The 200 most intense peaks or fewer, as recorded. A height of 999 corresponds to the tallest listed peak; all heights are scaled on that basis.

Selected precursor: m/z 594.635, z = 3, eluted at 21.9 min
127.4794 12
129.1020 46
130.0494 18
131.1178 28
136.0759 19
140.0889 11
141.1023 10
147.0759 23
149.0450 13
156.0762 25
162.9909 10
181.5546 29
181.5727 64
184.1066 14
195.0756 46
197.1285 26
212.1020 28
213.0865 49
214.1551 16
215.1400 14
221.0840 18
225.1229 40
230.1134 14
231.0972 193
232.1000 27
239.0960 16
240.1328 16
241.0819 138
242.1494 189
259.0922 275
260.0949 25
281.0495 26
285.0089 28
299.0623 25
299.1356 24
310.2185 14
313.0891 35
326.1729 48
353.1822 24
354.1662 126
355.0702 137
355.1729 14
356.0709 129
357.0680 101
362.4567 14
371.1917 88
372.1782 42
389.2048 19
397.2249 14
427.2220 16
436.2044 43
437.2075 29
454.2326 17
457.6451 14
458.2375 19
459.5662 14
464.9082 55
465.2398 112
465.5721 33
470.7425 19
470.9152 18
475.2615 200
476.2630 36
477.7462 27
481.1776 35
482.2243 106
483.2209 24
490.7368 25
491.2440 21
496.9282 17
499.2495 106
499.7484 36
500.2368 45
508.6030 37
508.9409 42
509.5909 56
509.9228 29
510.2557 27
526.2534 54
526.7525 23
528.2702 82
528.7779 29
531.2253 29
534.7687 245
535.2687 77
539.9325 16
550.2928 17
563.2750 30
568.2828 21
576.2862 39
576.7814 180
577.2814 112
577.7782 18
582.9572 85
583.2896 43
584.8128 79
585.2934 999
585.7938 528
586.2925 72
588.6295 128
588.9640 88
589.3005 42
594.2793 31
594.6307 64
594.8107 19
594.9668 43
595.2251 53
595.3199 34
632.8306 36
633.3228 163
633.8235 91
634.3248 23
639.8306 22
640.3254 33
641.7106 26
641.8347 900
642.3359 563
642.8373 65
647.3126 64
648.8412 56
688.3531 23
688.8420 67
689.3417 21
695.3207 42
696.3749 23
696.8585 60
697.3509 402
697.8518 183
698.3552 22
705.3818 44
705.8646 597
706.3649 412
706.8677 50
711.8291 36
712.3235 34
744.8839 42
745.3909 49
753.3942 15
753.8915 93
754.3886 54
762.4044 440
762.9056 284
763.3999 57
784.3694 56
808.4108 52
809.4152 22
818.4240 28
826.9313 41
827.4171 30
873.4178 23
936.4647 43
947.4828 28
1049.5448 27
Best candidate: EELQITAGRHGDSVRN [99%]
Chemical formula: C72H120N26O27; Backbone bonds with an ion: 11 of 15; Species: Homo sapiens
Matched peaks:
* 475.26 = y4
* 647.31 = y6
* 784.37 = y7
* 470.74 = y8^2
* 499.25 = y9^2
* 534.77 = y10^2
* 585.29 = y11^2
* 641.83 = y12^2
* 705.86 = y13^2
* 470.92 = y13^3
* 762.40 = y14^2
* 508.60 = y14^3
* 826.93 = y15^2
* 259.09 = b2
* 372.18 = b3
* 500.24 = b4
* 458.24 = y4-17
* 490.74 = y9-17^2
* 526.25 = y10-17^2
* 576.29 = y11-18^2
* 576.78 = y11-17^2
* 632.83 = y12-18^2
* 633.32 = y12-17^2
* 696.86 = y13-18^2
* 753.39 = y14-18^2
* 753.89 = y14-17^2
* 818.42 = y15-17^2
* 241.08 = b2-18
* 354.17 = b3-18
* 482.22 = b4-18
* 697.35 = b6-17
* 688.84 = b13-18^2
* 231.10 = a2
* 588.63 = precursor-18^3
* 594.63 = precursor^3
* 197.13 = int. IT-18
* 212.10 = int. TAG-18
* 214.16 = int. LQ-28
* 215.14 = int. IT
* 230.11 = int. TAG
* 242.15 = int. LQ
* 353.18 = int. ELQ-18
* 371.19 = int. ELQ
* 232.10 = a2+i
* 260.09 = b2+i
* 355.17 = b3-18+i
* 476.26 = y4+i
* 499.75 = y9^2+i
* 508.94 = y14^3+i
* 526.75 = y10-17^2+i
* 535.27 = y10^2+i
* 577.28 = y11-17^2+i
* 577.78 = y11-17^2+2i
* 585.79 = y11^2+i
* 586.29 = y11^2+2i
* 588.96 = precursor-18^3+i
* 589.30 = precursor-18^3+2i
* 594.97 = precursor^3+i
* 633.82 = y12-17^2+i
* 634.32 = y12-17^2+2i
* 642.34 = y12^2+i
* 642.84 = y12^2+2i
* 689.34 = b13-18^2+i
* 698.36 = b6-17+i
* 706.36 = y13^2+i
* 706.87 = y13^2+2i
* 754.39 = y14-17^2+i
* 762.91 = y14^2+i

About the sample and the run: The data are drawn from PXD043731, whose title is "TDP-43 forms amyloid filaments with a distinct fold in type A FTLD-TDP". Sample: Homo sapiens. Cleavage enzyme: chymotrypsin. Instrument: Orbitrap Eclipse (fragmentation by HCD).